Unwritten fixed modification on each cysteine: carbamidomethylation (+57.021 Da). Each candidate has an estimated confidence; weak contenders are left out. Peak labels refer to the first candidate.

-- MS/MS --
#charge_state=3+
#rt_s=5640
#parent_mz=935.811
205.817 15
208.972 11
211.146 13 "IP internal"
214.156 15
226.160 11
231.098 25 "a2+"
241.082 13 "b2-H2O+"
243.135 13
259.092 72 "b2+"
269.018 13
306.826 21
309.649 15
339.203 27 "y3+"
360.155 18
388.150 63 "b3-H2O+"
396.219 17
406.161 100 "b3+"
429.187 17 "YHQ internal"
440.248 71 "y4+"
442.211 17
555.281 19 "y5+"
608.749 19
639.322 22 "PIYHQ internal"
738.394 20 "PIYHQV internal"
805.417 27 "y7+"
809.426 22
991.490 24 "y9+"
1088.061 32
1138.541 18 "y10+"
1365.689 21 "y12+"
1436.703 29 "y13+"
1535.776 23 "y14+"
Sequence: EEFLIPIYHQVAVQFADLHDTPGR[+10.0083]
Estimated probability: 0.90
Monoisotopic mass: 2804.4161 Da; Protein: Acetyl-CoA carboxylase 1 (ACACA, Q13085); Residues: 2172-2195

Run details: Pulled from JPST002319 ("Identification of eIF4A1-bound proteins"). Sampled organism(s): Homo sapiens. Conditions of this sample: strain: HEK293; material: cells; extract: streptavidin pulldown; silac mix: light naive cells vs heavy SBP-tagged eIF4A1-expressing cells. Proteins were cut into peptides with trypsin. Tandem mass spectra were obtained on Q Exactive.